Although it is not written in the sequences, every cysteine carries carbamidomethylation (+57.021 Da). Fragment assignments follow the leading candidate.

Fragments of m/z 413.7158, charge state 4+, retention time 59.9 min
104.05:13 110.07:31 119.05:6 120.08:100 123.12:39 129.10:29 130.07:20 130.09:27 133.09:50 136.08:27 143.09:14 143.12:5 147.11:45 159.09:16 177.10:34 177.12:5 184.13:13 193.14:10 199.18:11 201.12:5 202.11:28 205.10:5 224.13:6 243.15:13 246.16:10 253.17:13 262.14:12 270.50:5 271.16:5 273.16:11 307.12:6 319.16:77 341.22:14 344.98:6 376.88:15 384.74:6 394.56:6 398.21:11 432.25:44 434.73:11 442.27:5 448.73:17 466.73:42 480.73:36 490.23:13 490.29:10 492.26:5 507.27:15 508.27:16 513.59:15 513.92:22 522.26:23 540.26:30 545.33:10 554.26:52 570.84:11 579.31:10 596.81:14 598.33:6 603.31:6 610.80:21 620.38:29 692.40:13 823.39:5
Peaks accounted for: y_1 +K 147.11, y_2 +D 262.14, y_3 +G 319.16, y_4 +L 432.25, y_5 +L 545.33, y_5++ 273.16, y_6 +F 692.40, y_8++ +WH 508.27, y_12+++ 513.59, b_6 823.39, b_7++ +H 480.73, b_8++ +F 554.26, b_9++ +L 610.80, y_1-H2O 129.10, y_1-NH3 130.09, b_2-NH3 253.17, Imm-M 104.05, Imm-H 110.07, Imm-F 120.08, Imm-Y 136.08, Imm-W 159.09, y_12+++ M+1 513.92
Assignment: LRYGM(ox)WHFLLGDK, probability 0.99
Mods: oxidation on M5; Formula: C78H114N20O18S; Calculated monoisotopic mass: 1650.8341 Da; Bonds covered: 9 of 12; Neutral mass: 1650.834 Da

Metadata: Origin (species): Homo sapiens. Recorded for this sample: extract: K-GG peptide immunoprecipitation; treatment: none. Enzyme used for proteolysis: trypsin. Spectra were acquired by HCD fragmentation.